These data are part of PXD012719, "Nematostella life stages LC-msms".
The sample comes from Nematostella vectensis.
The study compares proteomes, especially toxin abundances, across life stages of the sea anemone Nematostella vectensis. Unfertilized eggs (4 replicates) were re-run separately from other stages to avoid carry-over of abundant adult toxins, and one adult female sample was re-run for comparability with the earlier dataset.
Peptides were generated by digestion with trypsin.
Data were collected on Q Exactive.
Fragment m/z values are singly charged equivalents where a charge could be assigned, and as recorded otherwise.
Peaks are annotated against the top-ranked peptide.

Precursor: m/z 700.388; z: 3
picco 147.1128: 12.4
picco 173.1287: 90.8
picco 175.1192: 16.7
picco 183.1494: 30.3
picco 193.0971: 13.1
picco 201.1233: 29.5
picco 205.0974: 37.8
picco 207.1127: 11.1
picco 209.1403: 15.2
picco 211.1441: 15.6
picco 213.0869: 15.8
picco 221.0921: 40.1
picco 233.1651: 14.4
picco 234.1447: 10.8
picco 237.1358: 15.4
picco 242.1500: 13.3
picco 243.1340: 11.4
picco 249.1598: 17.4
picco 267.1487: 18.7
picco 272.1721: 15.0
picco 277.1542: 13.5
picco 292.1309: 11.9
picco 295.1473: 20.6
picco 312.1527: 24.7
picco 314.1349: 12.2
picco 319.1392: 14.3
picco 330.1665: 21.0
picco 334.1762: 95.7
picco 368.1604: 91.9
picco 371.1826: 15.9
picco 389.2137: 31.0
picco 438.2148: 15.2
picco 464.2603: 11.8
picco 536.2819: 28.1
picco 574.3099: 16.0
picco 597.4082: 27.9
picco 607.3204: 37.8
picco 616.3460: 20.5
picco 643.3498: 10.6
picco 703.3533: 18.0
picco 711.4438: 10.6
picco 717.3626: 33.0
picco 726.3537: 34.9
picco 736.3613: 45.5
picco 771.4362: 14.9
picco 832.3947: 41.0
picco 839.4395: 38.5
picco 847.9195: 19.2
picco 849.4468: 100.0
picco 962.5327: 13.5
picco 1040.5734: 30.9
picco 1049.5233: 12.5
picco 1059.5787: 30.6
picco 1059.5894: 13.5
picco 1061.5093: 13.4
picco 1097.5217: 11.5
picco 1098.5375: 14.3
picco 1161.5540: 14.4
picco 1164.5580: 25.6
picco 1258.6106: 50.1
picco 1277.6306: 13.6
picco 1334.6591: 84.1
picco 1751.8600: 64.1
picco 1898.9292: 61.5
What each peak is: y1 +K (147.1128) | y4 +GNA (389.2137) | y5 +F (536.2819) | y6 +A (607.3204) | y7 +E (736.3613) | y8 +L (849.4468) | y9 +I (962.5327) | y10 +P (1059.5787) | b6 (711.4438) | b9 +QSN (1040.5734) | y2-NH3 (201.1233) | b2-NH3 (211.1441) | internal FGN (319.1392)
What it could be:
- VKEQLLQSNPILEAFGNAK | 99%
Modifications: none; Molecular formula: C94H155N25O29; Calculated monoisotopic mass: 2098.1423 Da; Bonds covered: 9 of 18; Protein match: Uncharacterized protein (NEMVEDRAFT_v1g177548, A7RGF6); Protein's organism: Nematostella vectensis; Order taken from the database: V1-L6, Q7-N9, G16-A18